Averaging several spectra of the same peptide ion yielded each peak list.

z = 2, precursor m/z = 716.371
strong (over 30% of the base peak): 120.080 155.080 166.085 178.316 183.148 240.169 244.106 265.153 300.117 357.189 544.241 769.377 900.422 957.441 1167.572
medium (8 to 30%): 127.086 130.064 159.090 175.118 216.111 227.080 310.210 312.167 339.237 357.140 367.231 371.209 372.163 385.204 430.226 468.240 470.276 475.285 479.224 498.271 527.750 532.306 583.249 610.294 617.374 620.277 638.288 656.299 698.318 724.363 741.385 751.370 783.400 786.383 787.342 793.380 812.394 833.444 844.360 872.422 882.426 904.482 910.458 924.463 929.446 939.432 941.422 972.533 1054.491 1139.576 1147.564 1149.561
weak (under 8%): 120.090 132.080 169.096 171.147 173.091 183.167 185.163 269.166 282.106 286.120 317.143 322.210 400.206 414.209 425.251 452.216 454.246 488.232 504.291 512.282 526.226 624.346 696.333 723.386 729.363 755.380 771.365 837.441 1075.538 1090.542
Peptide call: WGLPSDLMGPIVF, probability 95%
Elemental formula: C69H102N14O17S
Calculated mass: 1430.7268 Da
Share of listed intensity explained: 58%
Source protein: 2-dehydro-3-deoxy-D-gluconate 5-dehydrogenase (kduD, P37769)
Position in protein: 218-230
Residues whose order the peaks leave open: W1-G2, S5-D6
Assignments: y1 +F (166.085), y2 +V (265.153), y4 +PI (475.285), y5 +G (532.306), y10 (1075.538), b2 +WG (244.106), b3 +L (357.189), b4 +P (454.246), b6 +SD (656.299), b7 +L (769.377), b8 +M (900.422), b9 +G (957.441), b10 +P (1054.491), b11 +I (1167.572), b6-H2O (638.288), b7-H2O (751.370), b9-H2O (939.432), b11-H2O (1149.561), a2 (216.111), a7 (741.385), a8 (872.422), a9 (929.446), a11 (1139.576), internal GP-CO (127.086), internal GP (155.080), internal PSD-H2O (282.106), internal MGP (286.120), internal PSD (300.117), internal PIV (310.210), internal GPIV (367.231), internal PSDLM (544.241), immonium F (120.080), immonium W (159.090)

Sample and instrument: The material is from Escherichia coli. Note that fragmentation was by HCD.